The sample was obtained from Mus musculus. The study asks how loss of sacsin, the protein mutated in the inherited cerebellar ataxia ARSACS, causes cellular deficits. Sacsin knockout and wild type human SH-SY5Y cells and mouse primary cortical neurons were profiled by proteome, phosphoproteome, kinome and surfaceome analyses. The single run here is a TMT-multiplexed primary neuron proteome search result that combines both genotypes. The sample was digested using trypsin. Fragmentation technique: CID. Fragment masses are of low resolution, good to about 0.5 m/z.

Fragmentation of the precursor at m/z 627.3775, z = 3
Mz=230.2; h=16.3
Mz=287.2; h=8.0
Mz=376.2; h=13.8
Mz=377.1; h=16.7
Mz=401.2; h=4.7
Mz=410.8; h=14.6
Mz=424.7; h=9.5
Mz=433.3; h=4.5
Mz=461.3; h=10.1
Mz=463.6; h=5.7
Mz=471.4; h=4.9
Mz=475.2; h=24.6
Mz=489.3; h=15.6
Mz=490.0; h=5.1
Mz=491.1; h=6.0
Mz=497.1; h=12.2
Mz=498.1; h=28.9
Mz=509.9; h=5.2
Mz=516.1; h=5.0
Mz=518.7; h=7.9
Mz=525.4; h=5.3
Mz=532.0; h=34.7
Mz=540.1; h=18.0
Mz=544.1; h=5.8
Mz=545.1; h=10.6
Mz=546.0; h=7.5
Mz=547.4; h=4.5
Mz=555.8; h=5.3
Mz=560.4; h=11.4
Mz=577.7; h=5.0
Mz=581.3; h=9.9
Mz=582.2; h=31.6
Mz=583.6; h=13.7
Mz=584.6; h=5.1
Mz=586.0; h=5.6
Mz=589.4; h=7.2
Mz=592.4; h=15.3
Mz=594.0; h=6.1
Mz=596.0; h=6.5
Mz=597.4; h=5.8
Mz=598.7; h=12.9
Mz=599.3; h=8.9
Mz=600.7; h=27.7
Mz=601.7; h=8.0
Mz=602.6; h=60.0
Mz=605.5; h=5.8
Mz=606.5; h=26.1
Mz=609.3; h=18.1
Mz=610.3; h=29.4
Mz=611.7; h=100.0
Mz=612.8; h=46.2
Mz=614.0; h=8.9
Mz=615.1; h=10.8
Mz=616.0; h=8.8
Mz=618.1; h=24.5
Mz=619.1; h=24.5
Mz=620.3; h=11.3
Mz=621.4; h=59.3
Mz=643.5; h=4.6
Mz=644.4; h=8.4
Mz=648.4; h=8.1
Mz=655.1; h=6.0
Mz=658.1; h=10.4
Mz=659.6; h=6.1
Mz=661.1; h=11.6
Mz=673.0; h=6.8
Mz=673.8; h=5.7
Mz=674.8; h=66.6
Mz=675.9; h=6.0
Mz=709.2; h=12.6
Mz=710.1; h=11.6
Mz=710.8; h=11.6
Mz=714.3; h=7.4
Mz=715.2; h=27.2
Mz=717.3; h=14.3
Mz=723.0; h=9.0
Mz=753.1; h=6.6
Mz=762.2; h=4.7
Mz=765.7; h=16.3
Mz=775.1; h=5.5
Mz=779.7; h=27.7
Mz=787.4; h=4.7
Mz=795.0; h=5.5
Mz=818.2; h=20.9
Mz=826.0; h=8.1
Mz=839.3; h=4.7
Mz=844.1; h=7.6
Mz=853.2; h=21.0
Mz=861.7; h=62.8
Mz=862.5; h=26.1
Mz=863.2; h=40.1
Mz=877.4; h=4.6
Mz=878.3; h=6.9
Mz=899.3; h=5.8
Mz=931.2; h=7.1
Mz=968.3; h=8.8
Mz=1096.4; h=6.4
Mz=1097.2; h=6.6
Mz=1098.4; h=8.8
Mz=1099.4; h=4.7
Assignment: (tmt)-K(tmt)GGFTLTGQPIFR
How sure: 95%
Alternative assignments: n/a
Mods: a TMT 6/10/11-plex tag on the N-terminus and a TMT 6/10/11-plex tag on K1 | Molecular formula: C82[13C]8H144N20[15N]2O21 | Precursor error: +1.1 ppm | Explained intensity: 15% | Cleavages seen: 5 of 12 | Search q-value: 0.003 | Observed mass: 1879.111 Da
Peak annotations: b4++ = 424.7, b6++ = 532.0, b7++ = 582.2, prec-H2O+++ = 621.4, b2 = 644.4, b9++ = 674.8, y6 = 717.3